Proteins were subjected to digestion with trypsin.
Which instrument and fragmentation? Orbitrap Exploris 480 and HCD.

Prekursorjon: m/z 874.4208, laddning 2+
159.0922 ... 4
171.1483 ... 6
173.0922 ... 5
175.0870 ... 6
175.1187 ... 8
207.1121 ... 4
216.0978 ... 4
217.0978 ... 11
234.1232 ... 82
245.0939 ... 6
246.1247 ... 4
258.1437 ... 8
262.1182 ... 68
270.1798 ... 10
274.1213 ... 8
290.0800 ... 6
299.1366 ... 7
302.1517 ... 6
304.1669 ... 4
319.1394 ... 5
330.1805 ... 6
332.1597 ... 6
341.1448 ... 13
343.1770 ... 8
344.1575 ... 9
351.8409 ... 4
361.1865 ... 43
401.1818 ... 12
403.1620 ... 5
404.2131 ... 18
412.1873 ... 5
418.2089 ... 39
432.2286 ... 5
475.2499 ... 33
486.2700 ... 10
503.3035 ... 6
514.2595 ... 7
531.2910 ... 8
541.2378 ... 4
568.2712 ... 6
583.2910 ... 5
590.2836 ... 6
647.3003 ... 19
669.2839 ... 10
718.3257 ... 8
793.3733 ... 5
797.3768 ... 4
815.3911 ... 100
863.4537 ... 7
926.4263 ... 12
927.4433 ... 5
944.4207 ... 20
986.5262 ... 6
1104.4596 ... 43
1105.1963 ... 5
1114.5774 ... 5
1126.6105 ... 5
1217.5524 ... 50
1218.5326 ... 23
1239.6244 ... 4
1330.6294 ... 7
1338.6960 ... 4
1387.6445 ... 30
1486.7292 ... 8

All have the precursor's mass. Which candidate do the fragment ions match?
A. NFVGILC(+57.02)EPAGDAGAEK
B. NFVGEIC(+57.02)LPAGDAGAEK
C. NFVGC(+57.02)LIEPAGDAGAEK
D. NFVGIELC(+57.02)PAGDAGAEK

Pick A, NFVGILC(+57.02)EPAGDAGAEK.

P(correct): 0.99
Annotated peaks: y4+ at 404.2131 | y5+ at 475.2499 | y6+ at 590.2836 | y7+ at 647.3003 | y8+ at 718.3257 | y9+ at 815.3911 | y10+ at 944.4207 | y11+ at 1104.4596 | y12+ at 1217.5524 | y13+ at 1330.6294 | y14+ at 1387.6445 | y15+ at 1486.7292 | b2+ at 262.1182 | b3+ at 361.1865 | b4+ at 418.2089 | b5+ at 531.2910 | y2-H2O+ at 258.1437 | y9-H2O+ at 797.3768 | y10-H2O+ at 926.4263 | b2-NH3+ at 245.0939 | b3-H2O+ at 343.1770 | b3-NH3+ at 344.1575 | b4-NH3+ at 401.1818 | b5-NH3+ at 514.2595 | a2+ at 234.1232 | internal-LC(+57.02)-CO at 246.1247 | internal-VGI at 270.1798 | internal-LC(+57.02) at 274.1213 | internal-C(+57.02)E at 290.0800 | internal-FVG at 304.1669 | internal-PAGD at 341.1448 | internal-LC(+57.02)E at 403.1620